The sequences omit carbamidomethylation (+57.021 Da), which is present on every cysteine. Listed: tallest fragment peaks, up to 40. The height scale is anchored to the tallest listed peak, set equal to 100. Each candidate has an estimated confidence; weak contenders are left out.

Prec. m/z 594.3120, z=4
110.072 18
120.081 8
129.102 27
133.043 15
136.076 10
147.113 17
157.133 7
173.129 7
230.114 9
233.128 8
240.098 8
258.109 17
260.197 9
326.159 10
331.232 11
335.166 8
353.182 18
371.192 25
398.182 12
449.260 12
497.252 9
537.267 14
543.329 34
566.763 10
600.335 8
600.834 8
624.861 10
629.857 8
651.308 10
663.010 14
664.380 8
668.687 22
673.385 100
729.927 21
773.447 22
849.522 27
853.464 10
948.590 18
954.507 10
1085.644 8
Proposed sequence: QELPSNCSLPYHVYNIKAIK
Probability: 0.99
Competing matches: none close
Modifications: only the fixed ones
Theoretical neutral mass: 2373.2151 Da
Intensity explained: 82%
Bond coverage: 13 of 19
Precursor neutral mass: 2373.219 Da
Labelled peaks:
H immonium	110.072
y(1)-H2O+	129.102
C(cam) immonium	133.043
Y immonium	136.076
y(1)+	147.113
a(2)+	230.114
b(2)-H2O+	240.098
b(2)+	258.109
y(2)+	260.197
y(3)+	331.232
b(3)-H2O+	353.182
b(3)+	371.192
internal PYH	398.182
y(11)+++	449.260
internal PYHV	497.252
b(5)-H2O+	537.267
y(9)++	543.329
y(10)++	624.861
b(6)-H2O+	651.308
y(17)+++	668.687
y(11)++	673.385
y(12)++	729.927
y(13)++	773.447
y(7)+	849.522
y(14)++	853.464
y(8)+	948.590
y(9)+	1085.644

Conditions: Experimental condition: run type: standard. Fragmentation type: HCD. Material: synthetic peptides.